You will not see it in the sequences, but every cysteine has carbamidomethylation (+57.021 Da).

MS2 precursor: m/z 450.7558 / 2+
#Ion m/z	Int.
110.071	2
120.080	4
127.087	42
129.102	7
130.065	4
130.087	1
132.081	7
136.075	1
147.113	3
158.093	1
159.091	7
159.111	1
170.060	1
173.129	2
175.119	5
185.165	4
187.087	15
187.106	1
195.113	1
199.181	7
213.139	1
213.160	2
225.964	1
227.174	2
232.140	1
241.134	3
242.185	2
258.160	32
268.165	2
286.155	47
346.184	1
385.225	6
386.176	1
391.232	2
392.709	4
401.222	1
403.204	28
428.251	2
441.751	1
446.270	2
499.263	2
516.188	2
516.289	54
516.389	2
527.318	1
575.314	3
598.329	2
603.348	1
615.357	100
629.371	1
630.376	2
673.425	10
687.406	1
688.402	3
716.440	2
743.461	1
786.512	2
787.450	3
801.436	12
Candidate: VWVLGNGR [99%]
Modifications: none; Elemental formula: C41H65N13O10; Calculated mass: 899.4977 Da; Precursor error: -0.8 ppm; Share of listed intensity explained: 68%; Cleavages seen: 7 of 7; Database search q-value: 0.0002
Annotation:
y1-17 158.093
imm W 159.091
y1 175.119
int VL-28 185.165
int VL 213.160
y2 232.140
a2 258.160
b2 286.155
y3 346.184
b3 385.225
y4-17 386.176
y7-17(2+) 392.709
y7(2+) 401.222
y4 403.204
p-18(2+) 441.751
y5-17 499.263
y5 516.289
y6-17 598.329
y6 615.357
y7 801.436

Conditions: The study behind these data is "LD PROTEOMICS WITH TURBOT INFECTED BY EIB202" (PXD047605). Source organism: Scophthalmus maximus. Sample conditions: material: liver lipid droplets; time: 48 hours post-injection; treatment: PBS injection (control). Proteins were digested with trypsin. Mass spectrometer Q Exactive HF, fragmentation HCD.